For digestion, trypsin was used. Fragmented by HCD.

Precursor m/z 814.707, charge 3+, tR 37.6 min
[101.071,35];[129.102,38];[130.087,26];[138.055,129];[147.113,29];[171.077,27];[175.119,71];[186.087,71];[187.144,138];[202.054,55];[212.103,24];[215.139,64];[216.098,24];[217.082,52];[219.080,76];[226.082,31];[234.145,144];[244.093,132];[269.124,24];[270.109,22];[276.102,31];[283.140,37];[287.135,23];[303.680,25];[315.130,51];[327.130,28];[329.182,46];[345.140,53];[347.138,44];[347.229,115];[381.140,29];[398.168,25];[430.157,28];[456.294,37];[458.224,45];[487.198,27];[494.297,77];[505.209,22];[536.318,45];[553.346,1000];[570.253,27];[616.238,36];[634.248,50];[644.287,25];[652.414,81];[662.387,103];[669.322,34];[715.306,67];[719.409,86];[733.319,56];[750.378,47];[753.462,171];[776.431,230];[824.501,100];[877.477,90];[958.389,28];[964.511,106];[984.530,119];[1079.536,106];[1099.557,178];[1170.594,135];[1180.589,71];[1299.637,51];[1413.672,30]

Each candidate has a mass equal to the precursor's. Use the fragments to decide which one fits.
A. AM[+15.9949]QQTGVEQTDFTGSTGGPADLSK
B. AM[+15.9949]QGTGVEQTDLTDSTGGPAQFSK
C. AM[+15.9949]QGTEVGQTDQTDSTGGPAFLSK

Choose C, AM[+15.9949]QGTEVGQTDQTDSTGGPAFLSK. b and y ions that find a matching peak: 5 for A, 5 for B and 16 for C.

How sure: 0.99
Assignments: y1 at 147.113, y2 at 234.145, y3 at 347.229, y4 at 494.297, y6 at 662.387, y7 at 719.409, y8 at 776.431, y9 at 877.477, y10 at 964.511, y11 at 1079.536, y12 at 1180.589, b2 at 219.080, b3 at 347.138, b5 at 505.209, b6 at 634.248, b7 at 733.319, y1-18 at 129.102, y1-17 at 130.087, b3-64 at 283.140, b5-18 at 487.198, b6-64 at 570.253, b6-18 at 616.238, b7-64 at 669.322, b7-18 at 715.306, internal GGP at 212.103, internal TGG at 216.098, internal QGT-18 at 269.124, internal QGT at 287.135, internal QTD-18 at 327.130, internal QTD at 345.140, immonium Q at 101.071
Another precursor seems to contribute: TLNEADC[+57.0215]ATVPPAIR/2 at m/z 814.41, with y1 at 175.119, b2 at 215.139, b3 at 329.182, y4 at 456.294, b4 at 458.224, y5 at 553.346, b6 at 644.287, y6 at 652.414, y7 at 753.462, y8 at 824.501, y9 at 984.530, y10 at 1099.557, y11 at 1170.594, y12 at 1299.637, y13 at 1413.672